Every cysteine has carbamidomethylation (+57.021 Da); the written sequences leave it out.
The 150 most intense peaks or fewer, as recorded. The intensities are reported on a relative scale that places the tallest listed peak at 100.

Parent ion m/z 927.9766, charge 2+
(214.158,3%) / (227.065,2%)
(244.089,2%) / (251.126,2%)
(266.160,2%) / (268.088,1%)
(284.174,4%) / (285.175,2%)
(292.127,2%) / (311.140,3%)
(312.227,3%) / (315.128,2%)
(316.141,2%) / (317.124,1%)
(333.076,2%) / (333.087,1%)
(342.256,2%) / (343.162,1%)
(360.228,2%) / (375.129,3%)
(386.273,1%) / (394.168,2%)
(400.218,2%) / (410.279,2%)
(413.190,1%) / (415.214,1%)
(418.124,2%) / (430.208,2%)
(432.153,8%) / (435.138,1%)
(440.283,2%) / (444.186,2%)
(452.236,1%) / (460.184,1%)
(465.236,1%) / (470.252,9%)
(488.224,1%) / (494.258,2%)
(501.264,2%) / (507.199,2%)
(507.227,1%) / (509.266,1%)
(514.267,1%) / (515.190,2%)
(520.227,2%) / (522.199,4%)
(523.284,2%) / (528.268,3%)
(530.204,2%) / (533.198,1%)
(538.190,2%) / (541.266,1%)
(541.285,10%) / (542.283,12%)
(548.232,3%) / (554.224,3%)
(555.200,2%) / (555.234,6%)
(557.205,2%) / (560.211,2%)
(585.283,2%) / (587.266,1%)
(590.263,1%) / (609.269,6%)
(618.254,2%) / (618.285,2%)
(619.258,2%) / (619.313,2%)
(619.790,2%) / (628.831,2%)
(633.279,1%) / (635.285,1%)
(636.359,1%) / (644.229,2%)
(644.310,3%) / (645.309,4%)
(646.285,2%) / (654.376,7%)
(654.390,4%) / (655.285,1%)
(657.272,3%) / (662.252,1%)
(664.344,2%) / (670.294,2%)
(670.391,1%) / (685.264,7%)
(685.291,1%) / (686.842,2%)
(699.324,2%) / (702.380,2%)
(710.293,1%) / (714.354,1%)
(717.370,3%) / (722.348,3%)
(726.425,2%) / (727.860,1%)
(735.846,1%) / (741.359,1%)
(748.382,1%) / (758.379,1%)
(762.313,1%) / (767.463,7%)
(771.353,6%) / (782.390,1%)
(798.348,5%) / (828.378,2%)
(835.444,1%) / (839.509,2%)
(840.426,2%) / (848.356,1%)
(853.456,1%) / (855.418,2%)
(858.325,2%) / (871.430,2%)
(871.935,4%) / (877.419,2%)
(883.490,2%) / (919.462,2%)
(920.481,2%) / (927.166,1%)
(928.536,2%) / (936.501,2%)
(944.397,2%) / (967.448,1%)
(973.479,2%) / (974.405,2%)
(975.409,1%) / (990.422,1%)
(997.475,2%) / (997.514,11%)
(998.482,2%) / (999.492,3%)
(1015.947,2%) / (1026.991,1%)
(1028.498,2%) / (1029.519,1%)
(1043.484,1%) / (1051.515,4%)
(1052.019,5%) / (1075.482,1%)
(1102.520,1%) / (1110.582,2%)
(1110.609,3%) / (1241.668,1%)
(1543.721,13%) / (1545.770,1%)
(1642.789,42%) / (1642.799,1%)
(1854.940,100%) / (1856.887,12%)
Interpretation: LVVGCDTIDDLLAWHK
Confidence in the match: 0.99
Not ruled out: none
Modifications: only the fixed ones; Chemical formula: C83H131N21O25S; Calculated monoisotopic mass: 1853.9346 Da; Error: +2.2 ppm; Bonds covered: 12 of 15; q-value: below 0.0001; From protein: Conserved hypothetical cytosolic protein (CCNA_02249, A0A0H3C9C8); Protein positions: 8-23; Order not shown by the fragments: G4-D6, H15-K16
Peak labels: 266.160 -> y2-H2O+, 284.174 -> y2+, 312.227 -> b3+, 333.087 -> internal-GCD, 432.153 -> internal-VGCD, 470.252 -> y3+, 541.285 -> y4+, 644.310 -> b6+, 654.376 -> y5+, 767.463 -> y6+, 840.426 -> b8-H2O+, 871.430 -> y15++, 871.935 -> y15++ iso1, 919.462 -> precursor-NH3++, 973.479 -> b9+, 997.514 -> y8+, 1110.582 -> y9+, 1543.721 -> y13+, 1642.789 -> y14+, 1854.940 -> precursor+

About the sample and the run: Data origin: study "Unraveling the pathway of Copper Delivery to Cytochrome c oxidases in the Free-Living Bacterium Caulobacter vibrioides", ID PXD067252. Sample origin: Caulobacter vibrioides NA1000. Experimental condition: strain: NA1000; material: whole cells. Enzyme used for proteolysis: trypsin. Spectrometer: timsTOF Pro.